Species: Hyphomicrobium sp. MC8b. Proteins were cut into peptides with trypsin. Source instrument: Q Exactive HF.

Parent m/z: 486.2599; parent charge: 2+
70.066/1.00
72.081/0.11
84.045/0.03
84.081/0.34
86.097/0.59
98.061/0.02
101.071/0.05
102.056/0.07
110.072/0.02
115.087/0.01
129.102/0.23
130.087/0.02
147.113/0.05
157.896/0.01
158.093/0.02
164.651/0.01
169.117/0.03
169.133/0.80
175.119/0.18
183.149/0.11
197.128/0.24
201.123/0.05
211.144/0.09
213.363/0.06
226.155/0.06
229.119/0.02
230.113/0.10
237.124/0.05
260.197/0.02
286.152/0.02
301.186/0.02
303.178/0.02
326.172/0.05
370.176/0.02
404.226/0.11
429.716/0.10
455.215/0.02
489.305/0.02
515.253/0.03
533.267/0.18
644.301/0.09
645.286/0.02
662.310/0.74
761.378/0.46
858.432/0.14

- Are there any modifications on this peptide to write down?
  Modifications to report: none.

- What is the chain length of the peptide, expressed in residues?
  Number of residues: 8.

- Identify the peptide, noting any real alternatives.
  IPVEETQR
Conf.: 0.99

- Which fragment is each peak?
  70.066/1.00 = imm(P)
72.081/0.11 = imm(V)
84.045/0.03 = imm(E-H2O)
84.081/0.34 = none
86.097/0.59 = imm(L/I)
98.061/0.02 = none
101.071/0.05 = imm(Q)
102.056/0.07 = imm(E)
110.072/0.02 = none
115.087/0.01 = none
129.102/0.23 = none
130.087/0.02 = none
147.113/0.05 = none
157.896/0.01 = none
158.093/0.02 = y1-NH3
164.651/0.01 = none
169.117/0.03 = none
169.133/0.80 = PV-CO internal
175.119/0.18 = y1
183.149/0.11 = a2
197.128/0.24 = PV internal
201.123/0.05 = VE-CO internal
211.144/0.09 = b2
213.363/0.06 = none
226.155/0.06 = none
229.119/0.02 = VE internal
230.113/0.10 = TQ internal
237.124/0.05 = none
260.197/0.02 = none
286.152/0.02 = y2-NH3
301.186/0.02 = none
303.178/0.02 = y2
326.172/0.05 = PVE internal
370.176/0.02 = none
404.226/0.11 = y3
429.716/0.10 = y7 2+
455.215/0.02 = PVEE internal
489.305/0.02 = none
515.253/0.03 = y4-H2O
533.267/0.18 = y4
644.301/0.09 = y5-H2O
645.286/0.02 = y5-NH3
662.310/0.74 = y5
761.378/0.46 = y6
858.432/0.14 = y7

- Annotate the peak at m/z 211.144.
  The peak at m/z 211.144 is b2: the first 2 residues (IP), charge 1+.

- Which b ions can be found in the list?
  b2.

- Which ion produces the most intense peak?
  m/z 70.066 is assigned as imm(P), that is, the immonium ion of proline.